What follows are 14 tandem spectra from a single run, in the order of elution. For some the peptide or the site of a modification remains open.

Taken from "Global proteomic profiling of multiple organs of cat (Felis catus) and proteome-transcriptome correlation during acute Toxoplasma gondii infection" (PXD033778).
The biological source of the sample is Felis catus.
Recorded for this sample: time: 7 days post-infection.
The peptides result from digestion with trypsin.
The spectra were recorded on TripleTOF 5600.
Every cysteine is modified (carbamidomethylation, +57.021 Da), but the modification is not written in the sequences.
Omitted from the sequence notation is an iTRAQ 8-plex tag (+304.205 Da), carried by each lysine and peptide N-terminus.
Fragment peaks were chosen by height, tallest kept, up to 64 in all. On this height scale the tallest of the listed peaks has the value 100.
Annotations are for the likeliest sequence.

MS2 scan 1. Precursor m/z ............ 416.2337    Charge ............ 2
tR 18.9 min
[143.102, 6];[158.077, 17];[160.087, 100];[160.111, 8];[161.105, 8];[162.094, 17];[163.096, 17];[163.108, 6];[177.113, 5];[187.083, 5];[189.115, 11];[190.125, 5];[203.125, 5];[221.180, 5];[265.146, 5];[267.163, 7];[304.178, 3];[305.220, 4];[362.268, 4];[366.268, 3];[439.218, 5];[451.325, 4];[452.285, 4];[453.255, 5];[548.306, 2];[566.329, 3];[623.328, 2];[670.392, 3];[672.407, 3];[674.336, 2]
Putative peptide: unknown

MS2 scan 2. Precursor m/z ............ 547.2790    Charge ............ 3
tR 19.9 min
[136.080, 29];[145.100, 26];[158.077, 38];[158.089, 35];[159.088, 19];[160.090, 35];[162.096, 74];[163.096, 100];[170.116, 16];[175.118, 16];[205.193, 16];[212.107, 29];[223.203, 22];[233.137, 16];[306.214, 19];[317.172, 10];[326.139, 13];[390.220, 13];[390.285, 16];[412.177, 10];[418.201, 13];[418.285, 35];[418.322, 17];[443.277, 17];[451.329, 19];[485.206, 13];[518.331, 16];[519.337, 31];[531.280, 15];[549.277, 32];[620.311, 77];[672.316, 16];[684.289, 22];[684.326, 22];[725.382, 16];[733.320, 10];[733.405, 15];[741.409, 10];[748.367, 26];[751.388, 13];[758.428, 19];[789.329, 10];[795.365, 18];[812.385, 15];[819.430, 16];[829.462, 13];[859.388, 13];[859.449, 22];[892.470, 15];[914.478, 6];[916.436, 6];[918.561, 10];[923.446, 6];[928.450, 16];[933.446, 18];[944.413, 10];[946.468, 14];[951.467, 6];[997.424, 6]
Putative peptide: unassigned

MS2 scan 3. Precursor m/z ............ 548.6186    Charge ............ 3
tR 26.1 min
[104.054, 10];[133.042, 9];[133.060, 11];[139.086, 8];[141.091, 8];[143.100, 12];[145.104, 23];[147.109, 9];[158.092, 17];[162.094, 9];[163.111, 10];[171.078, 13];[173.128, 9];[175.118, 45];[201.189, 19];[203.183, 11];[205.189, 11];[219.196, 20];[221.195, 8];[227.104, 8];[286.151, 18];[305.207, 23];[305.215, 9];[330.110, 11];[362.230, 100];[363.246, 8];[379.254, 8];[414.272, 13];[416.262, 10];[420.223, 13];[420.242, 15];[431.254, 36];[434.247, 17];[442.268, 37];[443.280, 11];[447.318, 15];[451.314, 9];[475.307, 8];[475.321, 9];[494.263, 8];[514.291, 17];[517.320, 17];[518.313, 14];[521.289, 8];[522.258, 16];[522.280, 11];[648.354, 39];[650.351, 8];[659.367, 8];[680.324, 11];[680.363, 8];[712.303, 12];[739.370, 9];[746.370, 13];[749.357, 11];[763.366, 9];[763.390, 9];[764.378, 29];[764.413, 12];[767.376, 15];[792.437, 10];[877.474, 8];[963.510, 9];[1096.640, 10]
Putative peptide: no peptide assigned

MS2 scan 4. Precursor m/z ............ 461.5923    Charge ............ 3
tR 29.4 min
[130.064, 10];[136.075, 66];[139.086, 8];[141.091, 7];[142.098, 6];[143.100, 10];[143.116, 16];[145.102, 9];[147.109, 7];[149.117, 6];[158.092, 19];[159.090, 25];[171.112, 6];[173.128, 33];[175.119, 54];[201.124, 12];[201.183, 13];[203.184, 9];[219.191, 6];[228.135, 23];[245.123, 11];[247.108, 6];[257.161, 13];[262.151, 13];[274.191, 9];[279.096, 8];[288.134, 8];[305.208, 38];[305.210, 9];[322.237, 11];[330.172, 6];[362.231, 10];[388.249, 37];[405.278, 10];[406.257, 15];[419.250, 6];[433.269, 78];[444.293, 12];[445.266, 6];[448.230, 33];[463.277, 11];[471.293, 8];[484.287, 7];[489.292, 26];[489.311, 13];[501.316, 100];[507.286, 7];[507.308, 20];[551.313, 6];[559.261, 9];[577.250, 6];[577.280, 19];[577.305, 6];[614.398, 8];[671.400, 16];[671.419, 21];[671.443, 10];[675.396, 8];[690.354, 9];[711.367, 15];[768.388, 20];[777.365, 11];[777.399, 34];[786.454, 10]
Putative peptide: unknown

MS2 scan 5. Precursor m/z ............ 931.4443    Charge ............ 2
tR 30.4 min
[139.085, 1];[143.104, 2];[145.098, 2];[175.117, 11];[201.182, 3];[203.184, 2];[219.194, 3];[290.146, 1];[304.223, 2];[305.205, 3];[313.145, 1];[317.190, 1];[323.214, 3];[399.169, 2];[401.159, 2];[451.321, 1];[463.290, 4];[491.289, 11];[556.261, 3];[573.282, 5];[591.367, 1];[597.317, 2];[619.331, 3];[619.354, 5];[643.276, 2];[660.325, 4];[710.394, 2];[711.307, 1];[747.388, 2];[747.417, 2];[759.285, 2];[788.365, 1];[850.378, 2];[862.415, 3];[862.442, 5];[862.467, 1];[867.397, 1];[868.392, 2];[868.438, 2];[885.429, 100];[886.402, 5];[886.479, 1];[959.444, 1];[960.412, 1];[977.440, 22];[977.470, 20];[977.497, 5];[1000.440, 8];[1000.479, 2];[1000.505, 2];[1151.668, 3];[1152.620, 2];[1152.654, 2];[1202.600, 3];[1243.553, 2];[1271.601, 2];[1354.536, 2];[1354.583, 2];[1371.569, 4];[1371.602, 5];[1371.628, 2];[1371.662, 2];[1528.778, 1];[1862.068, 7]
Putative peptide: none found

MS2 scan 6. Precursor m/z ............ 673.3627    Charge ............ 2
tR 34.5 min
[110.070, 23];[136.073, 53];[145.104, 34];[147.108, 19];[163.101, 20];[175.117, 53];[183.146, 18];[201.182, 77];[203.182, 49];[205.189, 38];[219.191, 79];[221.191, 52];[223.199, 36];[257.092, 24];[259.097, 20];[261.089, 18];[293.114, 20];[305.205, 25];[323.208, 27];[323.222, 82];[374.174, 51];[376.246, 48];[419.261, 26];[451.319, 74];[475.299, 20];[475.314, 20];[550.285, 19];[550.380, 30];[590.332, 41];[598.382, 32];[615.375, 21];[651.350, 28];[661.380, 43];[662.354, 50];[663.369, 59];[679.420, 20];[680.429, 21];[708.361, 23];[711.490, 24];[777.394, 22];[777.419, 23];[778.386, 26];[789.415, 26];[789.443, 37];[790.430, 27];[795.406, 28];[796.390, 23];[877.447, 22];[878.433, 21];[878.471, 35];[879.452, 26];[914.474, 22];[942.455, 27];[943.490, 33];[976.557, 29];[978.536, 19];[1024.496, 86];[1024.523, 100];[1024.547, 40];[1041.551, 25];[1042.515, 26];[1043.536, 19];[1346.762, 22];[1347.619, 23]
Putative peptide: unknown

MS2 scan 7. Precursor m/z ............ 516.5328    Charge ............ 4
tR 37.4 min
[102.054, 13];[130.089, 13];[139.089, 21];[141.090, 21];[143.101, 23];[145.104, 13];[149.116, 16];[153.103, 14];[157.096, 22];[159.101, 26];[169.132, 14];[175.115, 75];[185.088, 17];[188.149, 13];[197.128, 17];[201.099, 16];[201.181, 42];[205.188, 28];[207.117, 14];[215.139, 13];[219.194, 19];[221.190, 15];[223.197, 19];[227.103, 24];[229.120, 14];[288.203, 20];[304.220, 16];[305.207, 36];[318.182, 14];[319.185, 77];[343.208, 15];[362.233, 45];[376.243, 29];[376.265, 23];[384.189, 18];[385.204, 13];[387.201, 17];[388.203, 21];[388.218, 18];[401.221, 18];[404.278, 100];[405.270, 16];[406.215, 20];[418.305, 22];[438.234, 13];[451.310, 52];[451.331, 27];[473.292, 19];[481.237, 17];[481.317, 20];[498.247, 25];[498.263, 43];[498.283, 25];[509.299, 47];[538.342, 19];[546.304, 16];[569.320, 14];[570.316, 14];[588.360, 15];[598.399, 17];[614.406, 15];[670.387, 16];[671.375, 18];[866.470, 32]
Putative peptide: not identified

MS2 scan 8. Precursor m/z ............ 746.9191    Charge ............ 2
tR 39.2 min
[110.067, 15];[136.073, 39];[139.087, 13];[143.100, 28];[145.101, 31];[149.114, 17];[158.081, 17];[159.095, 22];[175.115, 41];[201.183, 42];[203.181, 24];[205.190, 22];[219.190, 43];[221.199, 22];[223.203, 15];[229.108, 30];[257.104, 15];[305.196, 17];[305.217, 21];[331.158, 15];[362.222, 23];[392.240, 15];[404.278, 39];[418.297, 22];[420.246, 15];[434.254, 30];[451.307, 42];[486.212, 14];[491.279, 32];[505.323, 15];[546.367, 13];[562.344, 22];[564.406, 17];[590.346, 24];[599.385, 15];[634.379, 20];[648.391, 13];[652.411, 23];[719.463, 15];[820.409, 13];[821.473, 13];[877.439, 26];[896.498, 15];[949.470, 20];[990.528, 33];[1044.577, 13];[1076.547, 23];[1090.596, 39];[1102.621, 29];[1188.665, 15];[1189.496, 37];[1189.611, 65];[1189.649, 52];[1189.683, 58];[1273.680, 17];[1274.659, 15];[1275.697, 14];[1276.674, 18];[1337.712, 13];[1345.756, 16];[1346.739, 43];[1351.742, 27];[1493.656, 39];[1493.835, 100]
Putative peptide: not identified

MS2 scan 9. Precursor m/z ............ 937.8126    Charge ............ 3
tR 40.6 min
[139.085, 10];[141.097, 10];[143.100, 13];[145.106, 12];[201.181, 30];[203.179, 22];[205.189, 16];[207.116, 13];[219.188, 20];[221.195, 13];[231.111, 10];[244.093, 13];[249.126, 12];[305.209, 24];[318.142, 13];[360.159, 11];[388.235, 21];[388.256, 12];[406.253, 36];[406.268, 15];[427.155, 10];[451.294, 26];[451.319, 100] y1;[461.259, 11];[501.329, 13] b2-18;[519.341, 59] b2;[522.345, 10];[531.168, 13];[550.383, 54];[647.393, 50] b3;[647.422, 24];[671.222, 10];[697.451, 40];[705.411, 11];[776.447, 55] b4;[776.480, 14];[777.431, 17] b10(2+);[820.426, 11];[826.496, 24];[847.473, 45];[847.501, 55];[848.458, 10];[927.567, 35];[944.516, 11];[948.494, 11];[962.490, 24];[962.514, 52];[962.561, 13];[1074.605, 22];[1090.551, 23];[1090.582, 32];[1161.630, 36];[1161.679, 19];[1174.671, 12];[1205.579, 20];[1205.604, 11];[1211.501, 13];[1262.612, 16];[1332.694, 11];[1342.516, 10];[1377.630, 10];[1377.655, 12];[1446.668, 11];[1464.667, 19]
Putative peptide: LTQEHIENQRMEGETEMK
Confidence: low

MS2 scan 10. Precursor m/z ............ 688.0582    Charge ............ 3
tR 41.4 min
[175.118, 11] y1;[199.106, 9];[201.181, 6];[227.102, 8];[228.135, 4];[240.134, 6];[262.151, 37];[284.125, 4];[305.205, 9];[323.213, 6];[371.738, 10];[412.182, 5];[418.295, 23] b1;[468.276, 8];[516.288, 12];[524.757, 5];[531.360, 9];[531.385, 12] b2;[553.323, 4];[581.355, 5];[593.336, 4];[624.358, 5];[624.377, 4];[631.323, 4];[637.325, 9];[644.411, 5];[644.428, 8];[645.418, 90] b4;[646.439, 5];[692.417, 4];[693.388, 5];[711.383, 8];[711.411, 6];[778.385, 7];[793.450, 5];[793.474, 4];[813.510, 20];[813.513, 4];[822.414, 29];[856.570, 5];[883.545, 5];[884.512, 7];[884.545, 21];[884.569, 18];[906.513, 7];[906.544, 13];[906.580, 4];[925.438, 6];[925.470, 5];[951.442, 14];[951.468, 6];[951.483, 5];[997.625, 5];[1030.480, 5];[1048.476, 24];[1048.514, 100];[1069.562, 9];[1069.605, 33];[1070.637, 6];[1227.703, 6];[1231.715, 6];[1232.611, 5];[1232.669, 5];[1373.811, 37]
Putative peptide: LLGGPSQRFWSPRTR
Confidence: low

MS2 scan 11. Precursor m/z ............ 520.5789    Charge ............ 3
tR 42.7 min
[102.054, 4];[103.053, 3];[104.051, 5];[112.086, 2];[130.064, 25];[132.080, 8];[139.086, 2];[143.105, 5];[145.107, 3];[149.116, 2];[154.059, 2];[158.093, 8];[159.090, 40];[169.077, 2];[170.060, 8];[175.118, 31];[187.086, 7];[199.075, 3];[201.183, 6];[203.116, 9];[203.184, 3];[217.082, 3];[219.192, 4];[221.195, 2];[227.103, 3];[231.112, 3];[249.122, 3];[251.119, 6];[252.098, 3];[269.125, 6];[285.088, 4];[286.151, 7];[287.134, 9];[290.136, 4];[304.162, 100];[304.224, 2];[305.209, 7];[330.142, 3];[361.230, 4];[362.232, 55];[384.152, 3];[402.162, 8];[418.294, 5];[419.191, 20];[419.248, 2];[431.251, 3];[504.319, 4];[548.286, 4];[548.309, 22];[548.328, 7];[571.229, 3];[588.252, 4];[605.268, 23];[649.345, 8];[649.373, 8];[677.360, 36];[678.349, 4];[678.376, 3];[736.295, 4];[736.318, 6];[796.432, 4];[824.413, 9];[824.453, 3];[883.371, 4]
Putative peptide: no reliable match

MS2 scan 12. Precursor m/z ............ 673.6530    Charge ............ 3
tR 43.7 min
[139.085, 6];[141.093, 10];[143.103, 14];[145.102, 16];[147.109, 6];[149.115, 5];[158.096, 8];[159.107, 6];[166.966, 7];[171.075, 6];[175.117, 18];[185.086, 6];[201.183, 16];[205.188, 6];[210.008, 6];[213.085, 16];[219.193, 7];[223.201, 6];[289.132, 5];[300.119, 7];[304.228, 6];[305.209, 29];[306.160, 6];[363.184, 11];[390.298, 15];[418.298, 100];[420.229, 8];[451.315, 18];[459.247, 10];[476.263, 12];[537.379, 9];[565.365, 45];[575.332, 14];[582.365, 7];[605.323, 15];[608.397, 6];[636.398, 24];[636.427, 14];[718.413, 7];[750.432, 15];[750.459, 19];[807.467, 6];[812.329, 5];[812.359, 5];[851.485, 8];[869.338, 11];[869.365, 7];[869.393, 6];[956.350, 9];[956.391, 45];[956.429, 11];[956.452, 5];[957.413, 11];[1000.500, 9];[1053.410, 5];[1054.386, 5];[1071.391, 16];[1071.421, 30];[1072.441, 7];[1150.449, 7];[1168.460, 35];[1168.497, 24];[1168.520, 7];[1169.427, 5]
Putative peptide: unassigned

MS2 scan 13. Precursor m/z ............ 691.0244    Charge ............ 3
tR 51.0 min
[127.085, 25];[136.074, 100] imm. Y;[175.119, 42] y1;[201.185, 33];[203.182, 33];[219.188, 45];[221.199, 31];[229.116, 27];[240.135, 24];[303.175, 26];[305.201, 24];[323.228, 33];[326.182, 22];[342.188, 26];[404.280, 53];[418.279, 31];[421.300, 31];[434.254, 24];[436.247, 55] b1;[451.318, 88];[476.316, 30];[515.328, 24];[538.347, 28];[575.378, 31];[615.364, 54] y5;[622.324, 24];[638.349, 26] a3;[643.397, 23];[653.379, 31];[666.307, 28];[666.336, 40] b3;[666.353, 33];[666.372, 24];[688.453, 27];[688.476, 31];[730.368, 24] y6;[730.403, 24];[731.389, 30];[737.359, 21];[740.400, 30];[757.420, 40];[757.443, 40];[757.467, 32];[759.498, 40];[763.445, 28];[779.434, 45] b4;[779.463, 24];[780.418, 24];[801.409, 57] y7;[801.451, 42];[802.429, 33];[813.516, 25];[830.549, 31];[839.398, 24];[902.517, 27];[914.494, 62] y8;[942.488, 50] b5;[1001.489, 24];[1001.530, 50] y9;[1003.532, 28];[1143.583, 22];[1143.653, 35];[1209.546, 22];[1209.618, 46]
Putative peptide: MTELYQSLADLNNVR
Confidence: high
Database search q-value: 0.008
Protein: Dystrophin (DMD, A0ABI7Z5W7)

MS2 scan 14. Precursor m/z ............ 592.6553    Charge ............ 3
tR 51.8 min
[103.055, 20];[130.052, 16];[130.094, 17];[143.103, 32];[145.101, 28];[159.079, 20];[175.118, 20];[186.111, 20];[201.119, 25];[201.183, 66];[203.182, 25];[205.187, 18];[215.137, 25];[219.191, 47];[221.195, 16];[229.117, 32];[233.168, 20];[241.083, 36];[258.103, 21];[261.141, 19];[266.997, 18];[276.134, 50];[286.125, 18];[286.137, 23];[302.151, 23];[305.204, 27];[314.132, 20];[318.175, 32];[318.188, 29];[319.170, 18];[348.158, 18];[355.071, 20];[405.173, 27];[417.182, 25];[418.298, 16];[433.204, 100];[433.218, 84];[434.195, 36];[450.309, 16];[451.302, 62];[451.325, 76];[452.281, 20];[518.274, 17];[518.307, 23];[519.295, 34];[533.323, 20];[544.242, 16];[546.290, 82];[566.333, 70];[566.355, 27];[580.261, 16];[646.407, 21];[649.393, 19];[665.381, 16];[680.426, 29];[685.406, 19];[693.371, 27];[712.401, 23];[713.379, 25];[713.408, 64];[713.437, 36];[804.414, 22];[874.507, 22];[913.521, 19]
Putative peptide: unknown